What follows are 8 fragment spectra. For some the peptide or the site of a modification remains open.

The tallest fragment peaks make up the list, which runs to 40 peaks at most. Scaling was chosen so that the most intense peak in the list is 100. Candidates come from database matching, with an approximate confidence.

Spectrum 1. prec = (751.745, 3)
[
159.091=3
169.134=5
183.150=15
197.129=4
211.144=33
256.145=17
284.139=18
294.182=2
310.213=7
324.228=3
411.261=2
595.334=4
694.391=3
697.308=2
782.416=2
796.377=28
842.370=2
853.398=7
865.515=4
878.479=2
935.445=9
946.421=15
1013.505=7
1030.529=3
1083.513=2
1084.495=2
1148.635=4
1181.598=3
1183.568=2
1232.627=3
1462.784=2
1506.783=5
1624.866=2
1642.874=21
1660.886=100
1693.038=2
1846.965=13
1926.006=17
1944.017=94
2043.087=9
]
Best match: no reliable match

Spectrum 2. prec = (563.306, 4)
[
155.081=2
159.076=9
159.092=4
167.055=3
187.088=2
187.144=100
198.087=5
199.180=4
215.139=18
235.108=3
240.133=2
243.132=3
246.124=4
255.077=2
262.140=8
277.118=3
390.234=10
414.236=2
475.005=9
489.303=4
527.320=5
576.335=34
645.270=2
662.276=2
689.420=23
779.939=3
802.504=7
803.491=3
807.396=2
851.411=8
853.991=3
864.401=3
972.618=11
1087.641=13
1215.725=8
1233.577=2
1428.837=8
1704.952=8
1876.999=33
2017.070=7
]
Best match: TLGTGDFENVKDGLLISVKDK as its M+1 isotope [0.99]
Fragment assignments:
- internal-GT, 159.076
- a2, 187.144
- b2, 215.139
- y2, 262.140
- internal-FE, 277.118
- y3, 390.234
- internal-KDGL, 414.236
- y4, 489.303
- y5, 576.335
- y6, 689.420
- y7, 802.504
- y10, 1087.641
- y11, 1215.725
- y13, 1428.837
- y15, 1704.952
- y17, 1876.999
- y19-H2O, 2017.070

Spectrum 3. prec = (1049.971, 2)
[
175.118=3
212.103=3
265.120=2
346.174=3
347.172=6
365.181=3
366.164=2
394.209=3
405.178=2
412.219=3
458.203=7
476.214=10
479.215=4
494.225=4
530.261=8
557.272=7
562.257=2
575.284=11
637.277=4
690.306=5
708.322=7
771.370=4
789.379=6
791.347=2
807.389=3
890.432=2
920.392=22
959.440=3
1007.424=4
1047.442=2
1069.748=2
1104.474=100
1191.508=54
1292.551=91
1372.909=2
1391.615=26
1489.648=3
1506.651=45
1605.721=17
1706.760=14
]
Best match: AGTYTVDVTSPSPE[Carbamidomethyl]NC[Carbamidomethyl]TSR [0.75]
Fragment assignments:
- y1, 175.118
- b3-H2O, 212.103
- internal-TY, 265.120
- y3-NH3, 346.174
- internal-TYT, 366.164
- b5-H2O, 476.214
- internal-YTVD, 479.215
- b5, 494.225
- b6-H2O, 575.284
- y5, 637.277
- b7-H2O, 690.306
- b7, 708.322
- b8-H2O, 789.379
- b8, 807.389
- b9-H2O, 890.432
- y7, 920.392
- y8, 1007.424
- y9, 1104.474
- y10, 1191.508
- y11, 1292.551
- y12, 1391.615
- y13, 1506.651
- y14, 1605.721
- y15, 1706.760

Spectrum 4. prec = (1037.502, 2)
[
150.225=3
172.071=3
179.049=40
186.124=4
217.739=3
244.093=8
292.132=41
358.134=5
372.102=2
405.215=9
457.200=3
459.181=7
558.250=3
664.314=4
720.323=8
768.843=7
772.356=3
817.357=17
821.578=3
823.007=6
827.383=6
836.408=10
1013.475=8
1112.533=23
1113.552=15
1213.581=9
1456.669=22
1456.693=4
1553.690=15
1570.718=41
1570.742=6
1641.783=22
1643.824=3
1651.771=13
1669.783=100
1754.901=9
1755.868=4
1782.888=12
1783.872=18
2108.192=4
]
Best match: YQILDDIAEVSNNLDSIK, carrying an aluminium ion in place of three protons (+23.958 Da) at an undetermined site [0.35]
Fragment assignments:
- b2, 292.132
- b3, 405.215
- y7, 827.383
- y9, 1013.475
- y11, 1213.581
- y15-H2O, 1651.771
- y15, 1669.783
- y16, 1782.888

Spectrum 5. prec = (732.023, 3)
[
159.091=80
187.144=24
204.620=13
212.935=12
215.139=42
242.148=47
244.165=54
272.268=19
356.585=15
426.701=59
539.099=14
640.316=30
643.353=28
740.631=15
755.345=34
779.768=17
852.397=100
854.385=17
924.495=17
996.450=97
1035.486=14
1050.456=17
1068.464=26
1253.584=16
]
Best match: LQLNEETIWAGSPN[Deamidated]GNAHNK [0.85]
Fragment assignments:
- immonium W, 159.091
- internal-TI-CO, 187.144
- internal-TI, 215.139
- b2, 242.148
- y8 2+, 426.701
- y6, 640.316
- y7, 755.345
- y8, 852.397
- y16-H2O 2+, 854.385
- y10, 996.450
- y11-NH3, 1050.456
- y12, 1253.584

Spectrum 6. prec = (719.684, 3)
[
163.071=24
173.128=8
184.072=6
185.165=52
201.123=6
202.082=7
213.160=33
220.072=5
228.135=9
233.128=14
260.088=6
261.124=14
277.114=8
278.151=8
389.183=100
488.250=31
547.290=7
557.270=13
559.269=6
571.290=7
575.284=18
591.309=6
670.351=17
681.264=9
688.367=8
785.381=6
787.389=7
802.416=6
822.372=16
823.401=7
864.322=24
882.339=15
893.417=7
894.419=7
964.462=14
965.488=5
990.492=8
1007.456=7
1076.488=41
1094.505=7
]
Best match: no reliable match

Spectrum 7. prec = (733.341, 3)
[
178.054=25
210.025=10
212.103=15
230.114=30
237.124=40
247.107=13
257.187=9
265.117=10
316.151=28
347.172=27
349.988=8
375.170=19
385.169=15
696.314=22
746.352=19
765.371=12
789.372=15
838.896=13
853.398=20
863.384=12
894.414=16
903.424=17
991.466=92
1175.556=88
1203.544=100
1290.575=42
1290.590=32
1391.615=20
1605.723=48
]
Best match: AGTYTVDVTSPS[Formyl]PENC[Carbamidomethyl]TSRK [0.25]; or AGTYTVDVTS[Formyl]PSPENC[Carbamidomethyl]TSRK [0.15]
Fragment assignments, taking the likeliest candidate:
- b3-H2O, 212.103
- b3, 230.114
- internal-TY-CO, 237.124
- internal-TY-H2O, 247.107
- internal-TY, 265.117
- internal-TVD, 316.151
- b4-H2O, 375.170
- y12 2+, 696.314
- y6, 765.371
- b8-H2O, 789.372
- y7, 894.414
- y16 2+, 903.424
- y8, 991.466
- y10, 1203.544
- y11, 1290.575
- y12, 1391.615
- y14, 1605.723

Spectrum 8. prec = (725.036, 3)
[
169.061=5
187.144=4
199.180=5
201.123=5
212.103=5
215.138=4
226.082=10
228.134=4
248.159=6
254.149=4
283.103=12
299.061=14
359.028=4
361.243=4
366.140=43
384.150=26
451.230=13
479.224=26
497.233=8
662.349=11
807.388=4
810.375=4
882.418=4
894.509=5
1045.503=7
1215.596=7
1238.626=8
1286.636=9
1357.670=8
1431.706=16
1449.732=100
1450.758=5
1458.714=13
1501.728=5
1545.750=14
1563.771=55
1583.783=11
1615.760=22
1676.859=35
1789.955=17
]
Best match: AN[Ammonia-loss]GGTLINPNTQDTRFELTK [0.70]
Fragment assignments:
- b2, 169.061
- internal-TL-CO, 187.144
- internal-NP, 212.103
- internal-TL, 215.138
- b3, 226.082
- internal-IN, 228.134
- y2, 248.159
- b4, 283.103
- y3, 361.243
- b5-H2O, 366.140
- b5, 384.150
- b6-H2O, 479.224
- b6, 497.233
- y7, 894.509
- y10, 1238.626
- y12-H2O, 1431.706
- y12, 1449.732
- y13-H2O, 1545.750
- y13, 1563.771
- y14, 1676.859
- y15, 1789.955

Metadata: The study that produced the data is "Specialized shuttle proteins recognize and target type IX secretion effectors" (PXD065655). The specimen is from Flavobacterium johnsoniae. Proteolytic enzyme: trypsin. Spectrometer: Q Exactive Plus. The peak lists were processed by MaxQuant, which moves fragments of known charge to their 1+ m/z.